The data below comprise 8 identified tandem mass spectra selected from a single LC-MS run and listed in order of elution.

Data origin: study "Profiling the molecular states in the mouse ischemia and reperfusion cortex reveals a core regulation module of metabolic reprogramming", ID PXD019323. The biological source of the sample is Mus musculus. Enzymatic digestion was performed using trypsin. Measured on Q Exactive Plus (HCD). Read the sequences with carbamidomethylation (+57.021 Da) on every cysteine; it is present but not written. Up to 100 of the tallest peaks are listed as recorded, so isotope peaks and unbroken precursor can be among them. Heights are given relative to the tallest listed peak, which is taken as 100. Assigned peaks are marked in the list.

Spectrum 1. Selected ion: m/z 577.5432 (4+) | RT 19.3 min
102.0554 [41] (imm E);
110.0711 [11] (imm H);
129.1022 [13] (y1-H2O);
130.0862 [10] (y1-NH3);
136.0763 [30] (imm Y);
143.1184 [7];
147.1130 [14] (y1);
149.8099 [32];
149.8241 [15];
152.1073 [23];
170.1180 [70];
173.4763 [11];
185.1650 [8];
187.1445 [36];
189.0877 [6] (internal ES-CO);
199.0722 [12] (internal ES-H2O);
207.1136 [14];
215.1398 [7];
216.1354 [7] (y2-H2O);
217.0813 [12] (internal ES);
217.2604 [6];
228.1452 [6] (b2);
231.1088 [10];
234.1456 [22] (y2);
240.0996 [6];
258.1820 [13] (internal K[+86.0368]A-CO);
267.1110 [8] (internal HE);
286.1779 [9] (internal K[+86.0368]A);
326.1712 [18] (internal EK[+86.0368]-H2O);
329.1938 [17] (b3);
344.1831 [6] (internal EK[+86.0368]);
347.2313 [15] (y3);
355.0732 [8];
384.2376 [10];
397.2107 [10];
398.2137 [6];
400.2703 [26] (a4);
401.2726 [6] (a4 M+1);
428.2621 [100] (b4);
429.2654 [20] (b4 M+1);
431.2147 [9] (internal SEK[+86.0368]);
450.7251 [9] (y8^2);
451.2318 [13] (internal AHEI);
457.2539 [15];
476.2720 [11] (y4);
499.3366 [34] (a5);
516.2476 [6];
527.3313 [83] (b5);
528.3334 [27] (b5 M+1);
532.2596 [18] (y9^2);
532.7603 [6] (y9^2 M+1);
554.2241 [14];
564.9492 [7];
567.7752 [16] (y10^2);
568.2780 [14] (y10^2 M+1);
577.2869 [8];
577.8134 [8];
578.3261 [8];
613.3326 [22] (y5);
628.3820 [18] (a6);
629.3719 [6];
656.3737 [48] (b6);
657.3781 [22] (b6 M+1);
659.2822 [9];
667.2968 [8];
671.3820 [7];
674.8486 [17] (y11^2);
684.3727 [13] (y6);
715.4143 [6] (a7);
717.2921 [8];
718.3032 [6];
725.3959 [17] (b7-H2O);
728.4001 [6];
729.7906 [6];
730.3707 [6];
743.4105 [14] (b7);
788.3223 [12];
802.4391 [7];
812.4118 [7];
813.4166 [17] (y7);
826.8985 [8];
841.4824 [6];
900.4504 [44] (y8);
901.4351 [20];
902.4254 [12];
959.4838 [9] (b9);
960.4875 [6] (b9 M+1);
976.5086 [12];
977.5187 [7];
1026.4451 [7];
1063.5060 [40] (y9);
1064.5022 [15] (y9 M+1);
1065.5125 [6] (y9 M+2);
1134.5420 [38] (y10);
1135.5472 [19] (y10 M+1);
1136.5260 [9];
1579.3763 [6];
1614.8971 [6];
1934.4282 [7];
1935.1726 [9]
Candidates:
1) RATVVESSEK[+86.0368]AYSEAHEISK (90%)
Modifications: hydroxyisobutyrylation on K10 | Precursor error: +2.0 ppm | Protein: 14-3-3 protein gamma (Ywhag, P61982) | Location: 143-162

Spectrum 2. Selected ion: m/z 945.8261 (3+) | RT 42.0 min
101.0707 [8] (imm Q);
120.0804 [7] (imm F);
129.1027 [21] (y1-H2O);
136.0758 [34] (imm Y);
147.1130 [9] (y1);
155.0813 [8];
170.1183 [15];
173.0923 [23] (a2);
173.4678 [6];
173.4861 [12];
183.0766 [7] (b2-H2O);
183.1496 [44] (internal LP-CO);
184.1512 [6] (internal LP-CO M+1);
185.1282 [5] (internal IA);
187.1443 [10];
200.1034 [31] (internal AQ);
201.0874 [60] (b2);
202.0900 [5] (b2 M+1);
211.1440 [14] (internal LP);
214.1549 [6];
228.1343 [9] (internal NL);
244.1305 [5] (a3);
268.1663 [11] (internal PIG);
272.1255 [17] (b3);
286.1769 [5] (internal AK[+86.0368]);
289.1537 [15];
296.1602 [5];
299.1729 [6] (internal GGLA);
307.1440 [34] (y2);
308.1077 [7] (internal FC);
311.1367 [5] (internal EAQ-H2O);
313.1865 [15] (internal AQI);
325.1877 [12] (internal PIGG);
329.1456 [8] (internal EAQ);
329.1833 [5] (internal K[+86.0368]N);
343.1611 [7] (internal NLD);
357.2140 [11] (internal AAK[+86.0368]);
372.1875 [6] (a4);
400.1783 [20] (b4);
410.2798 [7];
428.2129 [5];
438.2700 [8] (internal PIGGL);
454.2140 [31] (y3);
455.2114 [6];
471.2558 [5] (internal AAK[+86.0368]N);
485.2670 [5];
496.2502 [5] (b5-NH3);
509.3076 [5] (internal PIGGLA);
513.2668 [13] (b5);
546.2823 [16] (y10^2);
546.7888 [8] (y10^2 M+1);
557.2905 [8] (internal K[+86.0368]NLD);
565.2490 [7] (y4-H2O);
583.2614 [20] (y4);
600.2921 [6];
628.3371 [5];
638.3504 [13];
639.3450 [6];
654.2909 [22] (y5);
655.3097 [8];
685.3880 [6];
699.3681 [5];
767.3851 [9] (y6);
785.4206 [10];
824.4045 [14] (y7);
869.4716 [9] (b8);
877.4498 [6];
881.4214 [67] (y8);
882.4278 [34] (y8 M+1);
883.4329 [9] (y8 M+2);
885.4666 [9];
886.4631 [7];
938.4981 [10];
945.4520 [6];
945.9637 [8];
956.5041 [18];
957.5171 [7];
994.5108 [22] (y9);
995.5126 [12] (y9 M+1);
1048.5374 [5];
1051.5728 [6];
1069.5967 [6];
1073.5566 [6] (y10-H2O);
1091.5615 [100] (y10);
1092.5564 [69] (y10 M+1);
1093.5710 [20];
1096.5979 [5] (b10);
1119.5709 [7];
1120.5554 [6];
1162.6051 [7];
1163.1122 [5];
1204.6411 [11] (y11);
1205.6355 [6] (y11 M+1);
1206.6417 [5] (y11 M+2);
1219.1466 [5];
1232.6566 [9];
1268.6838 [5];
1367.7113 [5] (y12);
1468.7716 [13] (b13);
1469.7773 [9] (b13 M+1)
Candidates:
1) AEAQIAAK[+86.0368]NLDKEYLPIGGLAEFCK (85%)
2) AEAQIAAKNLDK[+86.0368]EYLPIGGLAEFCK (5%)
The peaks do not settle the modification site.
Modifications: hydroxyisobutyrylation on K8 | Precursor error: +1.4 ppm | Protein: Aspartate aminotransferase, mitochondrial (Got2, P05202) | Location: 83-107

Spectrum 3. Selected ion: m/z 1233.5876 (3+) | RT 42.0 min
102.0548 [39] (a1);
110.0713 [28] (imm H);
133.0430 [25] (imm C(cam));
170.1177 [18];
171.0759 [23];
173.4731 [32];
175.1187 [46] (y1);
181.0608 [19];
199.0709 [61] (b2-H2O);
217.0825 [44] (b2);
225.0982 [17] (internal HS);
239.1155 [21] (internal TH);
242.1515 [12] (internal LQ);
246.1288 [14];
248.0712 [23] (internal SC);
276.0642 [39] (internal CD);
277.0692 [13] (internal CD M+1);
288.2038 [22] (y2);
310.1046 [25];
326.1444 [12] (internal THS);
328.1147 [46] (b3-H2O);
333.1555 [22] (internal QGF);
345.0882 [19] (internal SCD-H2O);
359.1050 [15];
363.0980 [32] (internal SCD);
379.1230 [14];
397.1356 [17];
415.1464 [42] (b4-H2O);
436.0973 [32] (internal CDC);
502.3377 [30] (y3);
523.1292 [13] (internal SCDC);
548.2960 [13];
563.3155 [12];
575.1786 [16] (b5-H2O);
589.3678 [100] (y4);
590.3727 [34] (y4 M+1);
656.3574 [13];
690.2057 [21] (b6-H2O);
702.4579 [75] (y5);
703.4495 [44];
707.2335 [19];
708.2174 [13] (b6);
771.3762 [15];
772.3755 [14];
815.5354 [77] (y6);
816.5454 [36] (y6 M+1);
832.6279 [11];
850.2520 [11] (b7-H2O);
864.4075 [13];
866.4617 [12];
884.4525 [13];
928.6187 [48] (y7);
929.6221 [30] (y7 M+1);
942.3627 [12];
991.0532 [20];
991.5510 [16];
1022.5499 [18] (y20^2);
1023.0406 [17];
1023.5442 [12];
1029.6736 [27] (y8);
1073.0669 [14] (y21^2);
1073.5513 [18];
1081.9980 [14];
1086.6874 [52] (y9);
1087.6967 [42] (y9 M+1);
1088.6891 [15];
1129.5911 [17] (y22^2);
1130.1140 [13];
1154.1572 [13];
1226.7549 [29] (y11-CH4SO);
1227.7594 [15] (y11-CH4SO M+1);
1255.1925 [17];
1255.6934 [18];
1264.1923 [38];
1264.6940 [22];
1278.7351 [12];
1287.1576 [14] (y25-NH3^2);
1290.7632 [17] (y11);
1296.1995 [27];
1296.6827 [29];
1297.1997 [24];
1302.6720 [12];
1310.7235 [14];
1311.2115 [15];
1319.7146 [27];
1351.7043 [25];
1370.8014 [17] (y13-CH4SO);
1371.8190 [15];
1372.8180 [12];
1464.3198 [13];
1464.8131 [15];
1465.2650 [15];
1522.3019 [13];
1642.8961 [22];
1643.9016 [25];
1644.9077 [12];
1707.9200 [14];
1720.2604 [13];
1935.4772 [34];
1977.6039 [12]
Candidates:
1) ESESCDCLQGFQLTHSLGGGTGSGM[+15.9949]GTLLISK[+86.0368]IR (90%)
Modifications: oxidation on M25 and hydroxyisobutyrylation on K32 | Precursor error: +0.6 ppm

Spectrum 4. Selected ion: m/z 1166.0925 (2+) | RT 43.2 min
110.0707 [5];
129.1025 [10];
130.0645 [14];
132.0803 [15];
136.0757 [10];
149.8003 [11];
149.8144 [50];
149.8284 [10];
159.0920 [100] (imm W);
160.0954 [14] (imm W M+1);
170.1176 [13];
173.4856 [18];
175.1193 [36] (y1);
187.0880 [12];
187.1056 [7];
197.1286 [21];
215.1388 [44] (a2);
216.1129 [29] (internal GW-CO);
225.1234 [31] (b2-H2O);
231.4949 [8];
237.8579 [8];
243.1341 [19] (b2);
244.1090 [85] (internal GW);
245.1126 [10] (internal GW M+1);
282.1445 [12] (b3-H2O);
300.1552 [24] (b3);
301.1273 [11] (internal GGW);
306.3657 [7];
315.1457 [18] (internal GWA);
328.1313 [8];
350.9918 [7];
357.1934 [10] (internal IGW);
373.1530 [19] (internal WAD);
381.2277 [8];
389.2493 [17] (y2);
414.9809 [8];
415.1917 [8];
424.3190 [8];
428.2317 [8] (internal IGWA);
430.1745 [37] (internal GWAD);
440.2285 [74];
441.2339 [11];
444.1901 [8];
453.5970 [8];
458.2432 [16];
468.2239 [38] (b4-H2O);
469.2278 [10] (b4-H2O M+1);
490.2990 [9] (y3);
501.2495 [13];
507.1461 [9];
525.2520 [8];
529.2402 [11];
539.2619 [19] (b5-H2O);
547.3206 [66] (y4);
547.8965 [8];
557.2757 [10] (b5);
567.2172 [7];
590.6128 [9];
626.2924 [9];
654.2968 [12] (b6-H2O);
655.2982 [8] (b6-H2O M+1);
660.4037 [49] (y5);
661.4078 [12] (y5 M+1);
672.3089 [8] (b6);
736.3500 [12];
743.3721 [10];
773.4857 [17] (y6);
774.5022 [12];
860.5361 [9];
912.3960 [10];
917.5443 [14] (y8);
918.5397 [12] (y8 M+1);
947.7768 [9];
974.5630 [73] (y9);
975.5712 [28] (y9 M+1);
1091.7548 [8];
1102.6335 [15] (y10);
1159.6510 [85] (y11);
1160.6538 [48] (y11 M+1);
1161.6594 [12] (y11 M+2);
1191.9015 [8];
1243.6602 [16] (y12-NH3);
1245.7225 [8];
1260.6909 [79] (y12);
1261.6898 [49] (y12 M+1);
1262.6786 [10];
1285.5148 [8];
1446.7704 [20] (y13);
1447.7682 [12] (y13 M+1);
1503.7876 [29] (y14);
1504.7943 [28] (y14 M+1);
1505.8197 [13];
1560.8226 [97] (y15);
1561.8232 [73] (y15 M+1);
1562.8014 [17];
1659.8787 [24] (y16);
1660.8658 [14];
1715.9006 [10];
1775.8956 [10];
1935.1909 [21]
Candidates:
1) EIGWADVGGWTGQGGSILGTK[+86.0368]R (90%)
Modifications: hydroxyisobutyrylation on K21 | Precursor error: +2.1 ppm | Protein: ATP-dependent 6-phosphofructokinase, platelet type (Pfkp, Q9WUA3) | Location: 459-480

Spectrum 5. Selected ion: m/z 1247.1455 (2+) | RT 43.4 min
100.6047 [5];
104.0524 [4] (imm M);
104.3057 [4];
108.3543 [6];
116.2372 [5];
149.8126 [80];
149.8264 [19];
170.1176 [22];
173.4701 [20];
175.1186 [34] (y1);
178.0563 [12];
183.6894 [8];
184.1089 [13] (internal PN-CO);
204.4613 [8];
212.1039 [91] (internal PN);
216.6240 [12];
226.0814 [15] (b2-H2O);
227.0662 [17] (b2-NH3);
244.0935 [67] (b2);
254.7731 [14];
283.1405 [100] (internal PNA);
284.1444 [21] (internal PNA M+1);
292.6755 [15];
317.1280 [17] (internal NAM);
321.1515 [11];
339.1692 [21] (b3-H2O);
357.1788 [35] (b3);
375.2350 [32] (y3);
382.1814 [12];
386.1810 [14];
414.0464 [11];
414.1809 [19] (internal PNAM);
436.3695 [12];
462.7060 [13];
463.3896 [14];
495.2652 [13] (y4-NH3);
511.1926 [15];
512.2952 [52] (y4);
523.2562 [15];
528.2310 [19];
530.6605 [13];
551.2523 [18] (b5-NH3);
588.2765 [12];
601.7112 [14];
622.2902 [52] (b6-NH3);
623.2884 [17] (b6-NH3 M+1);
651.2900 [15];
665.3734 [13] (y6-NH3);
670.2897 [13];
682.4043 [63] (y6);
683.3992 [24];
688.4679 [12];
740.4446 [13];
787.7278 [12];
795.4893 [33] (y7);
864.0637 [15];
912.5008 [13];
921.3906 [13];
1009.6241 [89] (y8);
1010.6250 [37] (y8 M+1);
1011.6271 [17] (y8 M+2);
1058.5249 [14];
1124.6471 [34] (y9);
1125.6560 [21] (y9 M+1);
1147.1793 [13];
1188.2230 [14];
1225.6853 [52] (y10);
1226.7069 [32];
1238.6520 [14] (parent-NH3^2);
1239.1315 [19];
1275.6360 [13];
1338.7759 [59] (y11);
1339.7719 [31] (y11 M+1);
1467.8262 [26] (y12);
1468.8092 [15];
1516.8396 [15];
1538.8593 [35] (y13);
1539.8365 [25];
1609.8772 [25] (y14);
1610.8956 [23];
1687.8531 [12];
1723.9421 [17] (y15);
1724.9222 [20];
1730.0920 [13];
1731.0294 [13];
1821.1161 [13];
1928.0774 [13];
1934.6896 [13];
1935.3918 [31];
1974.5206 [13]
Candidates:
1) QDLPNAMNAAEITDK[+86.0368]LGLHSLR (90%)
Modifications: hydroxyisobutyrylation on K15 | Precursor error: +2.9 ppm

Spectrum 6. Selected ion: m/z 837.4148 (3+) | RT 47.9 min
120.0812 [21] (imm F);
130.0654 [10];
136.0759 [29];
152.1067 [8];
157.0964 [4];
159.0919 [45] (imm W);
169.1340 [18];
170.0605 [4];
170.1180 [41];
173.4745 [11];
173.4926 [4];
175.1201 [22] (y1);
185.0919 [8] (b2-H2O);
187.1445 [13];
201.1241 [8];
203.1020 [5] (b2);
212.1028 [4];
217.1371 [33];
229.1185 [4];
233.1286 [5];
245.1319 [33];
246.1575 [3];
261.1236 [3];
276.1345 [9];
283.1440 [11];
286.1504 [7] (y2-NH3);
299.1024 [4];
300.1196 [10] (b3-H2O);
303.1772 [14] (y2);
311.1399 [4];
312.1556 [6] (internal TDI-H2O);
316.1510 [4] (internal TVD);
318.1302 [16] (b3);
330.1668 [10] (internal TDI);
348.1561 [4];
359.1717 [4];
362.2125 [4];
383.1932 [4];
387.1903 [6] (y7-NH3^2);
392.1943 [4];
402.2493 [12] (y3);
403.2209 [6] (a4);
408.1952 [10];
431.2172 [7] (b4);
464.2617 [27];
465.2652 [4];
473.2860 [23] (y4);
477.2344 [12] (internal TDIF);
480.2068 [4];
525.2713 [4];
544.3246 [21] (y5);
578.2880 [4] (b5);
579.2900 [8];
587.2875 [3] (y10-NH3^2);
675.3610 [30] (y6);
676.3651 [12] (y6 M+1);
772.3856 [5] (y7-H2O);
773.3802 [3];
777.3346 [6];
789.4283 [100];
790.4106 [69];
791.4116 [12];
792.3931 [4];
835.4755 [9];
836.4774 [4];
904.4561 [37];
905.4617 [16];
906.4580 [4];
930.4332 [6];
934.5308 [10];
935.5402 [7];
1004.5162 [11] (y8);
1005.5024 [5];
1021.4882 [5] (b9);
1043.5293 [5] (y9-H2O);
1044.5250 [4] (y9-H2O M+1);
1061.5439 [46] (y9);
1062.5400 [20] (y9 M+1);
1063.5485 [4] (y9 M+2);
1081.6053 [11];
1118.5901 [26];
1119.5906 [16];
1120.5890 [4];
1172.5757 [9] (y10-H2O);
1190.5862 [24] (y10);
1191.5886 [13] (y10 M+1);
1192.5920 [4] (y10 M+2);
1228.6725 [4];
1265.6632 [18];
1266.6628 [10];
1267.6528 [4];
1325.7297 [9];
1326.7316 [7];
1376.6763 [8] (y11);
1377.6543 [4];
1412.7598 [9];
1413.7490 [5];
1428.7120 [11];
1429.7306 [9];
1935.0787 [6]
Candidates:
1) TTDIFQTVDLWEGK[+86.0368]DMAAVQR (90%)
Modifications: hydroxyisobutyrylation on K14 | Precursor error: +2.7 ppm | Protein: Transgelin-3 (Tagln3, Q9R1Q8) | Location: 107-127

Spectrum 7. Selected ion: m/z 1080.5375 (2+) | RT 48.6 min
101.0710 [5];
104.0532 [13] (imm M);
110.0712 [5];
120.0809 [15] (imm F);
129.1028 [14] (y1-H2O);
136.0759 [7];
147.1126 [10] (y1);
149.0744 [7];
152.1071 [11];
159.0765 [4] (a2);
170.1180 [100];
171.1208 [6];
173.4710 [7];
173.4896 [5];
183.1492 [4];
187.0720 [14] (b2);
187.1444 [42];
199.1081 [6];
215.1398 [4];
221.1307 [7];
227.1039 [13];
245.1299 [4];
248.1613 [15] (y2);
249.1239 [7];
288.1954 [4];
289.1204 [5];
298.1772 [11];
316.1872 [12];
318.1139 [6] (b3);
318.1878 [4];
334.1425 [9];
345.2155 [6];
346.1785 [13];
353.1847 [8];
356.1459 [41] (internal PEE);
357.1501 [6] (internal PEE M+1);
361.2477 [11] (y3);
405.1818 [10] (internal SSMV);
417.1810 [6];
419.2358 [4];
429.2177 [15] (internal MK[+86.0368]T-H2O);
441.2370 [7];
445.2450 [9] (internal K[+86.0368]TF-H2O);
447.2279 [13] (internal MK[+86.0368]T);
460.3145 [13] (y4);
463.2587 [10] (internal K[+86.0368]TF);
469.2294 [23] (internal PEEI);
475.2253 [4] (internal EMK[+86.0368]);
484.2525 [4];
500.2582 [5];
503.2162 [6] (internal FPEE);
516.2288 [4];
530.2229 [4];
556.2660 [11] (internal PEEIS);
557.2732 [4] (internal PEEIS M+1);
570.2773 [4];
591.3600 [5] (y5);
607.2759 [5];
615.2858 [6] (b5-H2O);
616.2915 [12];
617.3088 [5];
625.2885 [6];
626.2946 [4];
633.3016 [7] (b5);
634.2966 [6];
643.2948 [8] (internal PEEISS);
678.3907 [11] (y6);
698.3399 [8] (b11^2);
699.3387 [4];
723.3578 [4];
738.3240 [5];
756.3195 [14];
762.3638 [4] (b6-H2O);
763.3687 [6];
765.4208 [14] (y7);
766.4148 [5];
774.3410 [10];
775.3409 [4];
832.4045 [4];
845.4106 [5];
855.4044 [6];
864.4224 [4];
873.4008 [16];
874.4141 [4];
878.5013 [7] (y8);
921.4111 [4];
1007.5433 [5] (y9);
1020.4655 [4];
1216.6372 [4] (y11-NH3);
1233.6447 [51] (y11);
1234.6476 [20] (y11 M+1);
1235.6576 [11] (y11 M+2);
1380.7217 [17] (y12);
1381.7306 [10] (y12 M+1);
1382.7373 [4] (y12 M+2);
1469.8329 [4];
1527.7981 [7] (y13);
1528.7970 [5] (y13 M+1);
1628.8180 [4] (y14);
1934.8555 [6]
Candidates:
1) GEMK[+86.0368]TFFPEEISSMVLTK (90%)
Modifications: hydroxyisobutyrylation on K4 | Precursor error: +3.4 ppm

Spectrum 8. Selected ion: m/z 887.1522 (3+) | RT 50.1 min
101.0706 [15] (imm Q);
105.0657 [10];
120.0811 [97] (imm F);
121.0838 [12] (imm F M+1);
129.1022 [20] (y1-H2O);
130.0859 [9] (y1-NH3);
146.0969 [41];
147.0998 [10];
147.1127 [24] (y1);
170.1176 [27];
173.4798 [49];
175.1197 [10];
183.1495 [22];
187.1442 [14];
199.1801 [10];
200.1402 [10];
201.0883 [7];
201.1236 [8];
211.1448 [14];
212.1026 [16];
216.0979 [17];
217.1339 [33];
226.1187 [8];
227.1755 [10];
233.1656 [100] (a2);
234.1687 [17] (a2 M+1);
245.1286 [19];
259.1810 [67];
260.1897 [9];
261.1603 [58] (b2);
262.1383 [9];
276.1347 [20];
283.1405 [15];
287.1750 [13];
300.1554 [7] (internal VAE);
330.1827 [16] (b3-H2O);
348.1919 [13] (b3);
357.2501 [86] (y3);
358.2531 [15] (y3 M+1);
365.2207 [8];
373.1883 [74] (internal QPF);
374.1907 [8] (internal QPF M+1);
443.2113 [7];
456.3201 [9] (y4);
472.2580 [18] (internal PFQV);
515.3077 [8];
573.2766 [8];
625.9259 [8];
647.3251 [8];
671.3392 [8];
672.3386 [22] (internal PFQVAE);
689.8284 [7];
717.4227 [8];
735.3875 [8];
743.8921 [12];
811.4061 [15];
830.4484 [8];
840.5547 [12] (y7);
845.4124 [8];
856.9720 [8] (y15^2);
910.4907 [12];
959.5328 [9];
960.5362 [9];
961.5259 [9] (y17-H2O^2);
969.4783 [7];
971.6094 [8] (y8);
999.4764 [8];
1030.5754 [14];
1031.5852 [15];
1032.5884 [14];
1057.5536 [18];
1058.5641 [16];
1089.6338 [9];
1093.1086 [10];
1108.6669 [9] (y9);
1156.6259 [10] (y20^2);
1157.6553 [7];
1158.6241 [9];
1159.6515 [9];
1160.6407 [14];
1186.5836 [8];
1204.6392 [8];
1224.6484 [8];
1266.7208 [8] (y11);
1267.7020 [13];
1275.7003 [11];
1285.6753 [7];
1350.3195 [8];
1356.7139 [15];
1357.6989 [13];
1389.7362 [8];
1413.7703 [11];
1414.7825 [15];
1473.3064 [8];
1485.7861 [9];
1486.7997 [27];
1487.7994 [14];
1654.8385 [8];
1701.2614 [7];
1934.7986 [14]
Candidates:
1) FLSQPFQVAEVFTGHMGK[+86.0368]LVPLK (90%)
Modifications: hydroxyisobutyrylation on K18 | Precursor error: +3.9 ppm | Protein: ATP synthase F(1) complex catalytic subunit beta, mitochondrial (Atp5f1b, P56480) | Location: 463-485